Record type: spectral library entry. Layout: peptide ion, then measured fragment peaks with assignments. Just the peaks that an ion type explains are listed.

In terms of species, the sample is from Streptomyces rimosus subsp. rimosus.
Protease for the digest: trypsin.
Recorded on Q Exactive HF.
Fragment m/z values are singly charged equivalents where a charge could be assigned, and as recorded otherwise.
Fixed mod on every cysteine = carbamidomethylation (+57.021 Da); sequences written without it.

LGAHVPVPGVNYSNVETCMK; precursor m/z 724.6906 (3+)
171.113   12 <b2>; 254.150   14 <internal VPG>; 351.213   12 <a4>; 368.194   29 <internal PGVN>; 379.209   26 <b4>; 438.184   19 <y3>; 478.279   100 <b5>; 531.257   16 <internal PGVNY>; 539.232   38 <y4>; 575.335   17 <b6>;
668.271   39 <y5>; 674.400   82 <b7>; 767.343   26 <y6>; 828.477   43 <b9>; 881.388   37 <y7>; 927.554   20 <b10>; 968.418   76 <y8>; 1041.591   24 <b11>; 1131.483   22 <y9>; 1245.527   21 <y10>;
1616.809   16 <b16-NH3>
Conf.: 0.99